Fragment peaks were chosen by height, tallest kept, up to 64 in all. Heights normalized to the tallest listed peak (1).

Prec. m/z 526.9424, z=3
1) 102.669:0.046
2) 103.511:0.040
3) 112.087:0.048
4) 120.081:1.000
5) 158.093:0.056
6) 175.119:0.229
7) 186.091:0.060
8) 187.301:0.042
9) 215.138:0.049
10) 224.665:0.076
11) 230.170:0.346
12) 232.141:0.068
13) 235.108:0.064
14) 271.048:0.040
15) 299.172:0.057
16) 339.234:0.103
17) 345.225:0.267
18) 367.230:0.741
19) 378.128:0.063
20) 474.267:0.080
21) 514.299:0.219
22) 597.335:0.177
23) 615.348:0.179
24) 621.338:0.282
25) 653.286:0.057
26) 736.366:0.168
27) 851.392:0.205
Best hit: (tmt)-HFTIDDFEIGR [confident]
Monoisotopic mass: 1577.8041 Da
Error: +0.8 ppm
Bond coverage: 10 of 10
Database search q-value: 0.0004
Protein match: Aurora kinase B (AURKB, Q96GD4)
Species: Homo sapiens
Observed mass: 1577.805 Da
Order taken from the database: none
Identified fragments: imm. F 120.081, b1+ 367.230, intact tag 230.170, y5+ 621.338, y3+ 345.225, y1+ 175.119, b2+ 514.299, y7+ 851.392, b3+ 615.348, b3-H2O+ 597.335, y6+ 736.366, a1+ 339.234, y4+ 474.267, y2+ 232.141, internal DDF 378.128, b3-H2O++ 299.172, y1-NH3+ 158.093, internal TI 215.138, imm. R-NH3 112.087

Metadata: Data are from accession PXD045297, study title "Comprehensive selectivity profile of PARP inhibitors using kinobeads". The sample is from Homo sapiens. Sample details: material: lysate mix of HEK293, K-562, HepG2 cells and placenta; method: kinobeads pull-down, TMT labelled. The digestion used trypsin.